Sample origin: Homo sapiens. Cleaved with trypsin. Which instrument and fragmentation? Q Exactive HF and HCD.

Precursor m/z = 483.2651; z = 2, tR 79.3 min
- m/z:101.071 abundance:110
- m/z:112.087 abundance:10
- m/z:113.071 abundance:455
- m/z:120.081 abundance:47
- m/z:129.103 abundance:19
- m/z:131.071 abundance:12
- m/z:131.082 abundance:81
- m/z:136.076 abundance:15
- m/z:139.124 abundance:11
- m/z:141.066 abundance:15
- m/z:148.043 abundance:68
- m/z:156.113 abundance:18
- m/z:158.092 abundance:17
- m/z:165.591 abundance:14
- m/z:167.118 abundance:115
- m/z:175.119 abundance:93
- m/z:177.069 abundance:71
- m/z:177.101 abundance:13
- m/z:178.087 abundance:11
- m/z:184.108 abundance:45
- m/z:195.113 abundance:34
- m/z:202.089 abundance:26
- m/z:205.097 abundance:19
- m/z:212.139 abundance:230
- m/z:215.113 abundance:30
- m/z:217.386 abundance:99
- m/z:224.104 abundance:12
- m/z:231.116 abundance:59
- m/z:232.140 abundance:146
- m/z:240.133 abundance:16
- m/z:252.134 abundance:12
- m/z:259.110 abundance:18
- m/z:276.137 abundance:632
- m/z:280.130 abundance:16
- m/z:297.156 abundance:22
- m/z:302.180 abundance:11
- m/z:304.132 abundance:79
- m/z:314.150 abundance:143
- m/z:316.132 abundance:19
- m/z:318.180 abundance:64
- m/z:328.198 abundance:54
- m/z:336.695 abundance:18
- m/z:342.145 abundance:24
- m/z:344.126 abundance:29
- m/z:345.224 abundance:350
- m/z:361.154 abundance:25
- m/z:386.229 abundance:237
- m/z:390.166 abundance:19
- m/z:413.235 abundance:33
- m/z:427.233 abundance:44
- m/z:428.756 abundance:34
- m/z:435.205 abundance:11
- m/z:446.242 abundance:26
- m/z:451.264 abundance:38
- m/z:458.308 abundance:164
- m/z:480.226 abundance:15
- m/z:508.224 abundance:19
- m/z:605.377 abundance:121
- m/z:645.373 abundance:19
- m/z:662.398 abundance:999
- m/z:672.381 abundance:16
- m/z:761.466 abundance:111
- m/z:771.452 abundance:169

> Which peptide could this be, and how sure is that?
(+57.02)-M(+15.99)VGFIIGR
Certainty: 90%

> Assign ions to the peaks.
112.087: immonium R-NH3
120.081: immonium F
158.092: y1-NH3
175.119: y1
177.069: a1
177.101: internal GF-CO
205.097: internal GF
215.113: y2-NH3
232.140: y2
240.133: b2-CH4SO
276.137: a2
297.156: b3-CH4SO
304.132: b2
318.180: internal GFI
328.198: y3-NH3
345.224: y3
361.154: b3
451.264: p-CH4SO^2+
458.308: y4
480.226: a4
508.224: b4
605.377: y5
645.373: y6-NH3
662.398: y6
761.466: y7

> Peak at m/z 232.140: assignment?
The peak at m/z 232.140 is assigned to y2, which represents the last 2 residues (GR), charge 1+.

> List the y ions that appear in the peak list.
y1, y2, y3, y4, y5, y6 and y7.

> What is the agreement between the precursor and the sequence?
Error -0.8 ppm vs. calculated m/z 483.2655.

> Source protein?
Far upstream element-binding protein 1 (FUBP1, Q96AE4), residues 111 to 118 (other genes whose proteins hold it: 1).